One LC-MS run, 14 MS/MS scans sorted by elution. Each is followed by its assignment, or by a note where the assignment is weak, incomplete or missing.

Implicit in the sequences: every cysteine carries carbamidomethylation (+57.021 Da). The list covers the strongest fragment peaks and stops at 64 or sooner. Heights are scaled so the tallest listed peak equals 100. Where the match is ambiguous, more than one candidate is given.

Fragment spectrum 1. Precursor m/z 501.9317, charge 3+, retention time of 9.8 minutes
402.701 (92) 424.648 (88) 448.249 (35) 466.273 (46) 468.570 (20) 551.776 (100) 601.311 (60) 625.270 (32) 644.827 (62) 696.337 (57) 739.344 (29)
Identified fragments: y_9++ (551.776), y_10++ (601.311), y_11++ (644.827)
Top candidate: SKSVALDSCPQRR
P(correct): 90%
Formula: C60H106N22O21S
Mass error: +7.2 ppm
Taxon: Flavobacterium johnsoniae

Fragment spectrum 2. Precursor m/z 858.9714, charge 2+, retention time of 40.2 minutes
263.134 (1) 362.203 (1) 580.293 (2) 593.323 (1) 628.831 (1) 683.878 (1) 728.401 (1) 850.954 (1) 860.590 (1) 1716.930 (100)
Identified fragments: y_12++ (628.831), b_3 (362.203), b_14++ (728.401), b_13-H2O++ (683.878), prec (1716.930)
Top candidate: YVVVPRPNSATISADK
P(correct): 60%

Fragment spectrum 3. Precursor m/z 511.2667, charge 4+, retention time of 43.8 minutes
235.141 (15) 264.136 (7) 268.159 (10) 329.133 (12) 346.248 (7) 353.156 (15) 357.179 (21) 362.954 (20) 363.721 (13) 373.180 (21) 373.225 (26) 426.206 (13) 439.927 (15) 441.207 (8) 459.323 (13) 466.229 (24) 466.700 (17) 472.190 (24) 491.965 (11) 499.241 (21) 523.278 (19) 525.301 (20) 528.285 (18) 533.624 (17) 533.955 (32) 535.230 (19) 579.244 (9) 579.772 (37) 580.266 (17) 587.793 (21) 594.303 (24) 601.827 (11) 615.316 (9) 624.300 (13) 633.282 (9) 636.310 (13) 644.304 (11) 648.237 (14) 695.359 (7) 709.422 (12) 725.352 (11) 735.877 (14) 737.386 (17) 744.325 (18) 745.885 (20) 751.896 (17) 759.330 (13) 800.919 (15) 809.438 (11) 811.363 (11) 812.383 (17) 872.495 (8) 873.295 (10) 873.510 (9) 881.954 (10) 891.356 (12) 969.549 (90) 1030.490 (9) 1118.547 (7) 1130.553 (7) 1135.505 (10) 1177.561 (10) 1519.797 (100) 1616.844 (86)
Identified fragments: y_3 (346.248), y_4 (459.323), y_7 (872.495), y_8 (969.549), y_13 (1519.797), y_14 (1616.844), b_3 (426.206), b_5 (580.266), y_10-H2O++ (601.827), y_13-NH3++ (751.896), y_15-NH3++ (881.954), a_2 (235.141)
Top candidate: VYYPGLENHPFHEIAKK
P(correct): 90%
Formula: C97H140N24O25
Mass error: -2.2 ppm
Taxon: Flavobacterium johnsoniae

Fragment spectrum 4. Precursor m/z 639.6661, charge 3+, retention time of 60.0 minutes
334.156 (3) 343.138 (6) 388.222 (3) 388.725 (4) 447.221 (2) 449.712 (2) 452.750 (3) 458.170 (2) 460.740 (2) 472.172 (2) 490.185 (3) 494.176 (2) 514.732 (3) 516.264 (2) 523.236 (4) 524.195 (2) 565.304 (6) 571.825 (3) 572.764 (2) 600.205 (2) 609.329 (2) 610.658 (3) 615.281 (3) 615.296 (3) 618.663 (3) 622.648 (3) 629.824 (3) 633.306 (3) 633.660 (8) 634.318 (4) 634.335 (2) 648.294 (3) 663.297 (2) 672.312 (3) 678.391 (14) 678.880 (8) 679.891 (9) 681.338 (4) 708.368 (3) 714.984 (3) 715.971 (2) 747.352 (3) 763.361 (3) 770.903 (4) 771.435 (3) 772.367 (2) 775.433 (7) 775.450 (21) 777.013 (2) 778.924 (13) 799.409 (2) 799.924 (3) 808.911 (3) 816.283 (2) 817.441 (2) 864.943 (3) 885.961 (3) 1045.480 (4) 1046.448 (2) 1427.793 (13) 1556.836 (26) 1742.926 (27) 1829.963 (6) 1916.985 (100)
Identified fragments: y_11++ (678.880), y_12 (1427.793), y_13 (1556.836), y_13++ (778.924), y_14 (1742.926), y_15 (1829.963), y_15+++ (610.658), b_4 (490.185), b_15++ (885.961), y_9-NH3++ (565.304), b_3-H2O (343.138), b_10-NH3++ (572.764), prec-H2O+++ (633.660), prec (1916.985)
Top candidate: SSWEAPLKDFDRPLQK
P(correct): 90%
Formula: C87H133N23O26
Mass error: -1.4 ppm

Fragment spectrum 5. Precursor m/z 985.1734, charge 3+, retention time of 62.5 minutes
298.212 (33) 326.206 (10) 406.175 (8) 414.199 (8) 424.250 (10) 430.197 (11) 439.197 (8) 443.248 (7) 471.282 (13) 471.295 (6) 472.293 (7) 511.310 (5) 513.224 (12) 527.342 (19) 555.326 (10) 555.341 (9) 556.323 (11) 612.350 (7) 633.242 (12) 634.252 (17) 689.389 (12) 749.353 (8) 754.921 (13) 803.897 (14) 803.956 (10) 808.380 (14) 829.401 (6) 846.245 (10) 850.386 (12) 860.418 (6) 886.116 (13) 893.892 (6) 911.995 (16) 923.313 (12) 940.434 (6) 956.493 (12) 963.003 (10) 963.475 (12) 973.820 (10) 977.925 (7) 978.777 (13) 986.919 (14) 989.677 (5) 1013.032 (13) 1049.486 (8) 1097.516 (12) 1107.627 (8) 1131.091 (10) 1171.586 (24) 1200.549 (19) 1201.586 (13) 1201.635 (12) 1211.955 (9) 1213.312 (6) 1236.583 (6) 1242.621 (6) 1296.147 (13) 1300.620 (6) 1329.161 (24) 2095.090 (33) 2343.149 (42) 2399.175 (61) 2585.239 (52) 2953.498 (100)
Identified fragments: y_4 (471.295), y_11 (1107.627), y_14++ (689.389), y_21 (2095.090), y_23++ (1171.586), y_24 (2399.175), y_25 (2585.239), b_3 (298.212), b_5 (555.326), b_6 (612.350), b_19-H2O++ (963.475), prec (2953.498)
Top candidate: AIIAWGSCATTGCVQAAKPNPTGAVPINK
P(correct): 90%
Formula: C128H209N37O39S2
Mass error: +1.1 ppm
Taxon: Flavobacterium johnsoniae

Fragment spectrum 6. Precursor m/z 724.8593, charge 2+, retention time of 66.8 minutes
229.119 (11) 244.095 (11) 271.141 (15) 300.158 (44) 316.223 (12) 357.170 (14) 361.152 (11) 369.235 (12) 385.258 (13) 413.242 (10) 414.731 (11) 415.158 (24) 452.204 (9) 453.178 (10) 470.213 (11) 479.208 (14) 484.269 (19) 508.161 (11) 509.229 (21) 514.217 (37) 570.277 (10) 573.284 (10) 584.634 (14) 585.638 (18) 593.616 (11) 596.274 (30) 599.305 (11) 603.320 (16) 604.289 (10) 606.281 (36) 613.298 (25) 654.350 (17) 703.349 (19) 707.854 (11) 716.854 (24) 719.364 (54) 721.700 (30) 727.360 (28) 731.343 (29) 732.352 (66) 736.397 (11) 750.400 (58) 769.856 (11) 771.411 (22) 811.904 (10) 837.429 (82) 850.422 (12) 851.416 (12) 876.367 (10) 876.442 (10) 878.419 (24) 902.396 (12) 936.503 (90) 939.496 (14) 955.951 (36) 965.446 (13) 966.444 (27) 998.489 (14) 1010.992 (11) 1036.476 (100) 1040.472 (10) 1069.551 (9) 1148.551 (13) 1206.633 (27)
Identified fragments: y_5 (606.281), y_6 (719.364), y_7 (850.422), y_8 (965.446), y_9 (1036.476), b_2 (229.119), b_3 (300.158), b_4 (413.242), b_5 (484.269), b_6 (599.305)
Top candidate: IDAIADMIDQSTR
P(correct): 99%
Formula: C59H101N17O23S
Mass error: +4.4 ppm
Taxon: Flavobacterium johnsoniae
Apparently also in the isolation window: NENGVVSFSMPIR (2+), giving b_2 (244.095), y_3 (385.258), b_4 (415.158), b_6 (613.298), y_6 (750.400), y_7 (837.429), y_8 (936.503), y_11 (1206.633)

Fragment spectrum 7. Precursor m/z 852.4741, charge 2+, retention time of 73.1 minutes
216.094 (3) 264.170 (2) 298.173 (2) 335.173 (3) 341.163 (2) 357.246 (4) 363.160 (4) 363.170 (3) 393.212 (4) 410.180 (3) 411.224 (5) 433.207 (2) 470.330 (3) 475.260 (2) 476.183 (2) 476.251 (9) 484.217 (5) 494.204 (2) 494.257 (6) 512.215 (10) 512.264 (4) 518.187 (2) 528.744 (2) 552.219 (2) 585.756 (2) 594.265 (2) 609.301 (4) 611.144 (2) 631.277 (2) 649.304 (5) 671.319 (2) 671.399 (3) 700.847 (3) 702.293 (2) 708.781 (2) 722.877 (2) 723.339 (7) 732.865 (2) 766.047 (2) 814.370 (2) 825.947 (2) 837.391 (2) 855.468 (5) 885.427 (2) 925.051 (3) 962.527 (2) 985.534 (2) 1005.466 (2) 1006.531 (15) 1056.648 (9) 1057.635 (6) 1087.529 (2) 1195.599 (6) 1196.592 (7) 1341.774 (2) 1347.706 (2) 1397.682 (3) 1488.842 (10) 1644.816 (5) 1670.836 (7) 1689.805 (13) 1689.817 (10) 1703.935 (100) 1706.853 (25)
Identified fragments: y_3 (357.246), y_4 (470.330), y_9 (1056.648), y_12 (1341.774), y_12++ (671.399), y_13 (1488.842), b_2 (216.094), b_3 (363.170), b_4 (476.251), b_12 (1347.706), b_13++ (722.877), b_6-NH3 (631.277), b_11-NH3++ (609.301), a_3 (335.173), prec (1703.935)
Top candidate: SQFLGDPDFVKIPIK
P(correct): 99%
Formula: C81H126N18O22
Mass error: +2.5 ppm
Taxon: Flavobacterium johnsoniae

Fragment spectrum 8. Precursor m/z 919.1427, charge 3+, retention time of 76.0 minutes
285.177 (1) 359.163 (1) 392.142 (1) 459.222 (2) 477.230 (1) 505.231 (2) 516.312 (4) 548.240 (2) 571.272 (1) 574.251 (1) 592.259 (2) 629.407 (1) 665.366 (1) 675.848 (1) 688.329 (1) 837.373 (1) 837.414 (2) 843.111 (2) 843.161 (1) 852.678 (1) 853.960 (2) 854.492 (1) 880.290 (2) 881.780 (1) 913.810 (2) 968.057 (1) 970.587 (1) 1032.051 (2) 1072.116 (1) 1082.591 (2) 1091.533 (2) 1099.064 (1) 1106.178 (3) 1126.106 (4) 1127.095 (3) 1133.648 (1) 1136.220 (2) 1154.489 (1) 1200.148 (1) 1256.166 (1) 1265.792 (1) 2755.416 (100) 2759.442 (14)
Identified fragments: y_4 (516.312), y_5 (629.407), y_8 (970.587), y_14++ (853.960), y_17++ (1032.051), y_18++ (1082.591), y_19++ (1126.106), b_4 (505.231), b_5 (592.259), b_5-H2O (574.251), a_4 (477.230), prec (2755.416)
Top candidate: LDEFSTENIHELDNKDILLIIDR
P(correct): 90%
Formula: C121H195N31O42
Mass error: -0.5 ppm
Taxon: Flavobacterium johnsoniae

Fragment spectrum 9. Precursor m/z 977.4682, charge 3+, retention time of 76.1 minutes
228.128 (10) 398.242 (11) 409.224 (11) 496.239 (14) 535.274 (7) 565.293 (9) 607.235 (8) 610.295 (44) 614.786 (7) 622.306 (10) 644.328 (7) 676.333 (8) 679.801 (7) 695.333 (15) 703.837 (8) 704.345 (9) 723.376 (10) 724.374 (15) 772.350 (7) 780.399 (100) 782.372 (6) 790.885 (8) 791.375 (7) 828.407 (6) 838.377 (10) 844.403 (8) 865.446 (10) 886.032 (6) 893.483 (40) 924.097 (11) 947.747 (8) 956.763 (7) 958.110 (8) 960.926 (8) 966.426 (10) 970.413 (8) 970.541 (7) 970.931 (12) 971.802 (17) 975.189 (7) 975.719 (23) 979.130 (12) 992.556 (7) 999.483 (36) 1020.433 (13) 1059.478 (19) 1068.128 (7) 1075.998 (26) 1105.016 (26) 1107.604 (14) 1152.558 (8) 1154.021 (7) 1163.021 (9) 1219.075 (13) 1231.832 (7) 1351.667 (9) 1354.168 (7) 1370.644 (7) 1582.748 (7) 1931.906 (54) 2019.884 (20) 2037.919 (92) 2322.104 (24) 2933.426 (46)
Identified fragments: y_3 (409.224), y_5 (610.295), y_6 (723.376), y_7 (780.399), y_8 (893.483), y_9 (992.556), y_15++ (844.403), y_17 (1931.906), b_7 (772.350), b_9 (999.483), b_11++ (622.306), b_12++ (703.837), b_18 (2037.919), b_19++ (1075.998), b_12-NH3++ (695.333), b_17-H2O++ (960.926), b_18-H2O (2019.884), b_21-NH3++ (1152.558), prec-NH3+++ (971.802), int. LGLN (398.242), b_12++ 13C (704.345)
Top candidate: SNGDRLELNPFYSSDENVLGLNSSFR
P(correct): 90%
Formula: C126H192N36O45
Mass error: -0.5 ppm
Taxon: Flavobacterium johnsoniae

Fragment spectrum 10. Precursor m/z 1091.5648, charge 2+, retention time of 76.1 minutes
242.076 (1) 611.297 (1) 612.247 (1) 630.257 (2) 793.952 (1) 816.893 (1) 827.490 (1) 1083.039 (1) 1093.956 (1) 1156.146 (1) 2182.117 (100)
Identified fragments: b_7-NH3 (630.257), prec-NH3++ (1083.039), prec (2182.117)
Top candidate: IGNSGSMPQEIIEGFAYLKK
P(correct): 60%

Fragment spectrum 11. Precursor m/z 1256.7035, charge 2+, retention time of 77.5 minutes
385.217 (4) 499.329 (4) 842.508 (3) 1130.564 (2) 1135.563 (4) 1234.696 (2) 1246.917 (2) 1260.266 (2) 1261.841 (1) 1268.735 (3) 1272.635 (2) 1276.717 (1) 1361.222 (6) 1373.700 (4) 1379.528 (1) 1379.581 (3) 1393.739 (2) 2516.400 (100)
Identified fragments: y_4 (499.329), y_7 (842.508), b_3 (385.217)
Top candidate: RLDFPVLAAPAVTFGDITEVPKR
P(correct): 60%

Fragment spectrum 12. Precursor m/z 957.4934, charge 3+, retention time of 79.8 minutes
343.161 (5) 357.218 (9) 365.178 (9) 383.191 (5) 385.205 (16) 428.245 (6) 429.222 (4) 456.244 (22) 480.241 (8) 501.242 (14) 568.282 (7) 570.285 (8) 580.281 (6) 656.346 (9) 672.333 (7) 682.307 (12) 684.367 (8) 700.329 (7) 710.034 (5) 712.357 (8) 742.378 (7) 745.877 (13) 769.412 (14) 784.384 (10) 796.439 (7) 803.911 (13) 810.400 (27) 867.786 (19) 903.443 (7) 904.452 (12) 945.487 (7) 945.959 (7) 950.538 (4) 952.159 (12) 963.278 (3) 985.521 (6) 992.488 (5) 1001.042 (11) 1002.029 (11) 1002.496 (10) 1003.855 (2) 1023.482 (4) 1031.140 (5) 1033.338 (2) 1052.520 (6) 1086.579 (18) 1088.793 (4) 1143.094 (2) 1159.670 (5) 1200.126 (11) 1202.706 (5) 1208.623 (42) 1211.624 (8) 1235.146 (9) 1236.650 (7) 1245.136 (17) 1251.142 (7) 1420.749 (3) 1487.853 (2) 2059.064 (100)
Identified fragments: y_6 (796.439), y_19 (2059.064), y_20++ (1086.579), b_4 (385.205), b_5 (456.244), b_6 (570.285), y_23-NH3++ (1235.146), b_7-NH3 (682.307), b_23-NH3++ (1143.094), int. LDN (343.161)
Top candidate: AAELANELGLGINAGHDLSLDNIQFFK
P(correct): 60%

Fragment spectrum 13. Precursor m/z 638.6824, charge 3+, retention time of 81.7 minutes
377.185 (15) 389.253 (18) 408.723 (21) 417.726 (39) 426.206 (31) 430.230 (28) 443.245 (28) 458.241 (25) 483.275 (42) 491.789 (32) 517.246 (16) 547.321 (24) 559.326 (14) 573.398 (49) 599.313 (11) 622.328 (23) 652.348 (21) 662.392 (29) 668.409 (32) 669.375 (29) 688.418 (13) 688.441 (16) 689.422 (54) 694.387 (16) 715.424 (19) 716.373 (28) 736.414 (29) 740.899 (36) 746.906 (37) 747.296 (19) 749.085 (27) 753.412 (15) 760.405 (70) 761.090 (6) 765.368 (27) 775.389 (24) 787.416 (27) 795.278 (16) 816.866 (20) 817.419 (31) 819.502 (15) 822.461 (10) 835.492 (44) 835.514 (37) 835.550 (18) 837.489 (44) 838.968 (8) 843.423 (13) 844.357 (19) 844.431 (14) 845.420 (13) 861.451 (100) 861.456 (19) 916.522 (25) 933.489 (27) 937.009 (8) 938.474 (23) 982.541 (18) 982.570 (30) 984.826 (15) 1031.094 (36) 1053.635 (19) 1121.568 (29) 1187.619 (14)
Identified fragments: y_5 (573.398), y_6 (688.418), y_7 (835.492), y_8 (982.570), y_8++ (491.789), b_7 (760.405), b_8 (861.451), y_8-NH3++ (483.275), y_13-NH3++ (740.899), b_8-H2O (843.423), b_8-NH3 (844.431), int. FQT (377.185)
Top candidate: LGVFQTNTAFFDTILVK
P(correct): 90%
Formula: C91H140N20O25
Mass error: -2.3 ppm
Taxon: Flavobacterium johnsoniae

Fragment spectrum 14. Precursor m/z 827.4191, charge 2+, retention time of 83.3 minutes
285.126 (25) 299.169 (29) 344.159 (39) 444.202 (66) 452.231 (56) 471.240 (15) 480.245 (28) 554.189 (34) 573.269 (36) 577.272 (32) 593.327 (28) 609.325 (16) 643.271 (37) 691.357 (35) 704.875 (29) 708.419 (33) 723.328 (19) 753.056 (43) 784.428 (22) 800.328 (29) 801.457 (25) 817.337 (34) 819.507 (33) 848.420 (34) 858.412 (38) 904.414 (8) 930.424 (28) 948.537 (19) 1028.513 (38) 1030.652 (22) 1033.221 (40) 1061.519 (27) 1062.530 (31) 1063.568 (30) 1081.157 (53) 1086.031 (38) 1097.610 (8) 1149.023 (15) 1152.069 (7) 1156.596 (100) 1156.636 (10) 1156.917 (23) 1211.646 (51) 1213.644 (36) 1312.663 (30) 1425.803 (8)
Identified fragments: y_4 (480.245), y_5 (593.327), y_7 (819.507), y_8 (948.537), y_9 (1063.568), b_4 (444.202), b_9 (1061.519), b_5-H2O (573.269), b_7-H2O (817.337), b_8-H2O (930.424), b_10-H2O (1156.596), int. DELL (471.240), b_9 13C (1062.530)
Top candidate: NDLTFDELLLAFDK
P(correct): 90%
Formula: C76H116N16O25
Mass error: -3.7 ppm
Taxon: Flavobacterium johnsoniae

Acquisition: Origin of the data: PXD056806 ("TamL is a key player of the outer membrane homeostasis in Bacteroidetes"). Organism(s): Flavobacterium johnsoniae. Experimental condition: medium: CYE medium. Digestion protease: trypsin. Acquisition instrument: timsTOF Pro.